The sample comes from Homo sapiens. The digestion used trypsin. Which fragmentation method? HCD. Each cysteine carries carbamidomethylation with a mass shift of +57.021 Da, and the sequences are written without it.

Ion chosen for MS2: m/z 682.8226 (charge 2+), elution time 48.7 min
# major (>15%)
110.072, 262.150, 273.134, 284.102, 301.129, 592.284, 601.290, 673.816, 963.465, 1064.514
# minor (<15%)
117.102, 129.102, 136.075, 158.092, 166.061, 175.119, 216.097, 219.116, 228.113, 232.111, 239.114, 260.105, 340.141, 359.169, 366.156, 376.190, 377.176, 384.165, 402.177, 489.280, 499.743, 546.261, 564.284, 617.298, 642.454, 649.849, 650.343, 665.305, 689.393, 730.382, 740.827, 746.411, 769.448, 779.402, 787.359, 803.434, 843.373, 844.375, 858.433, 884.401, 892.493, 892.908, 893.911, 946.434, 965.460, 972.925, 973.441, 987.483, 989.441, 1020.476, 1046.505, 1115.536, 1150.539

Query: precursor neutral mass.
A neutral mass of 1363.631 Da follows from (m/z − 1.00728) × 2.

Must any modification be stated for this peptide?
No modifications to list.

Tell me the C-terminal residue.
Arginine, written R.

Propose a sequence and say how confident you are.
YHTCGGSLLNSR (prob. 99%)

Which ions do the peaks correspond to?
110.072 H immonium, 136.075 Y immonium, 158.092 y1-NH3, 175.119 y1, 239.114 int HT, 262.150 y2, 273.134 a2, 301.129 b2, 359.169 y3-NH3, 376.190 y3, 384.165 b3-H2O, 402.177 b3, 489.280 y4, 592.284 y11-H2O++, 601.290 y11++, 673.816 prec-H2O++, 689.393 y6, 746.411 y7, 803.434 y8, 946.434 y9-NH3, 963.465 y9, 989.441 b9, 1046.505 y10-H2O, 1064.514 y10